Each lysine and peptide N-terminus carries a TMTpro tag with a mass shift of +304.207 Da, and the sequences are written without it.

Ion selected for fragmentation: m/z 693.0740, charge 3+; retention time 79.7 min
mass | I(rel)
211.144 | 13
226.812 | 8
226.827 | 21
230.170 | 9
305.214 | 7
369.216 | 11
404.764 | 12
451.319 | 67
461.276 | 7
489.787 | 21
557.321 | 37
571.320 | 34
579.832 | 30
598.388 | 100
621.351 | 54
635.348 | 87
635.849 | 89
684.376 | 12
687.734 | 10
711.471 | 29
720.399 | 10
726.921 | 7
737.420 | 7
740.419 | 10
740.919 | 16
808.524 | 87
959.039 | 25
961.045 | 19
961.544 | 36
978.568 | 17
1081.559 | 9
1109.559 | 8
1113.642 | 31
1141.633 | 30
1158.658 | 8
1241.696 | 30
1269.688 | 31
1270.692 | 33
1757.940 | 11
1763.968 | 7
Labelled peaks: 451.319 y1 +K, 598.388 y2 +F, 711.471 y3 +L, 808.524 y4 +P, 404.764 y4^2+, 737.420 b3 +RFE, 369.216 b3^2+, 461.276 b5^2+ +LA, 978.568 b6 +G, 489.787 b6^2+, 1141.633 b7 +Y, 571.320 b7^2+, 1269.688 b8 +Q, 635.348 b8^2+, 740.419 b10^2+ +PL, 720.399 b3-NH3, 961.544 b6-NH3, 1113.642 a7, 1241.696 a8, 211.144 int(PL), 305.214 whole tag, 635.849 b8^2+ isotope, 740.919 b10^2+ isotope, 1270.692 b8 isotope
Putative peptide: RFELAGYQPLFK [0.99]
Modified residues: only the fixed ones; Theoretical neutral mass: 2076.2017 Da; Error: -0.7 ppm; Matched intensity: 75%; Backbone bonds with an ion: 8 of 11; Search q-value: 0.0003; Organism: Bdellovibrio bacteriovorus; Neutral mass: 2076.200 Da

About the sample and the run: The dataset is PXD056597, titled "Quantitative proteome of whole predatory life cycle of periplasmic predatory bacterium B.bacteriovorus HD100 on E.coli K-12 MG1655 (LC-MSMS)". Species: Bdellovibrio bacteriovorus HD100. Recorded for this sample: strain: HD100 and K-12 MG1655; material: cell pellet; genotype: wild type; medium: Ca/HEPES buffer. Peptides were produced with trypsin as the protease. Data were collected on Orbitrap Fusion Lumos.